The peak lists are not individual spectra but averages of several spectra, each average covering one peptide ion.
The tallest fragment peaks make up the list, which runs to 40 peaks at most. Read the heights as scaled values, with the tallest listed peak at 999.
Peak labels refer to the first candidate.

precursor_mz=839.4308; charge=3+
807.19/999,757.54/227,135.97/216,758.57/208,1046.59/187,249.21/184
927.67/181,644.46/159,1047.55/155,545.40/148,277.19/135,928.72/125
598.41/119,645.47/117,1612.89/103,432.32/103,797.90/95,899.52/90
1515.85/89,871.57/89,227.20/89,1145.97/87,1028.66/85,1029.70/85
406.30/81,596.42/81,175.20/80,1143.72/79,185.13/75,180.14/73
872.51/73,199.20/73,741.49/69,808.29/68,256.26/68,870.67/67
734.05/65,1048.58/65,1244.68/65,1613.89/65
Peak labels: 175.20 -> y1, 432.32 -> y4, 545.40 -> y5, 598.41 -> b5, 644.46 -> y6, 757.54 -> y7, 807.19 -> y21(3+), 870.67 -> y8, 871.57 -> b15-H2O(2+) or a7, 899.52 -> b7, 927.67 -> y9, 928.72 -> y9 13C, 1028.66 -> y10, 1046.59 -> b8, 1047.55 -> b8 13C, 1145.97 -> y20(2+)
Rank 1: PQTDRW(ox)VFPETN(deam)TGIIVLAEGR (98%)
Modified residues: oxidation on W6 and deamidation on N12
Formula: C112H174N30O36
Matched intensity: 56%
Bonds covered: 13 of 21

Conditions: Origin (species): Zea mays. MS/MS fragmentation: HCD. MS2 resolution: low (0.5 m/z tolerance).